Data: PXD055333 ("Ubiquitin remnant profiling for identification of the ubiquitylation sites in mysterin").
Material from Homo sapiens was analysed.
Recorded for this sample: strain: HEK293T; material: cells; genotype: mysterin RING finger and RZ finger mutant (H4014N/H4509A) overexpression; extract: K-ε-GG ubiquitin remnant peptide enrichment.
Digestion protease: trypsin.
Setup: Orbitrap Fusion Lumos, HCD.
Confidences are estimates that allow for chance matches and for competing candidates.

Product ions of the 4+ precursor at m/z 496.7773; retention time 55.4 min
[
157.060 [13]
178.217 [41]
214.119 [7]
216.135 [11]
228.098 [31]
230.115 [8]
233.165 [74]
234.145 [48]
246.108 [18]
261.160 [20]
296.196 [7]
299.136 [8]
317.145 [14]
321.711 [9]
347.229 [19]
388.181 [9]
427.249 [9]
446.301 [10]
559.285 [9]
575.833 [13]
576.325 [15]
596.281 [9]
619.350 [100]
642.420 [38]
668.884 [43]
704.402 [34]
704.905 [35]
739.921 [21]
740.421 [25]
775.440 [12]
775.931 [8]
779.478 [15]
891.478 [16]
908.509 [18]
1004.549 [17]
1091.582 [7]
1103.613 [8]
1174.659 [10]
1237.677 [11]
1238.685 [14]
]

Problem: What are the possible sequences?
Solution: {"FLSSAAAVSK[+114.0429]EHPVVISK": 0.99}

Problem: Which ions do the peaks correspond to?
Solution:
y10 2+	619.35
a2	233.17
y2	234.15
y11 2+	668.88
y6	642.42
y12 2+ isotope	704.91
y12 2+	704.40
int(SSA-H2O)	228.10
y13 2+ isotope	740.42
y13 2+	739.92
b2	261.16
y3	347.23
int(SSA)	246.11
y7	779.48
int(SSAA)	317.15
y9 2+	575.83
y14 2+	775.44
y2-H2O	216.14
y4	446.30
int(SK[+114.0429]EH)	596.28
y6 2+	321.71
b6-H2O	559.29
int(SAA)	230.12
int(AAA)	214.12
int(PVV)	296.20

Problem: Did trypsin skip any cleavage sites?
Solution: The peptide contains none.

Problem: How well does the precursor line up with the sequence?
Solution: The expected m/z is 496.7770, making the error +0.6 ppm.

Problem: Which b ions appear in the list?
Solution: b2.

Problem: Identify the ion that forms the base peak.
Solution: The m/z 619.350 peak is y10 2+, meaning the last 10 residues (SKEHPVVISK), charge 2+.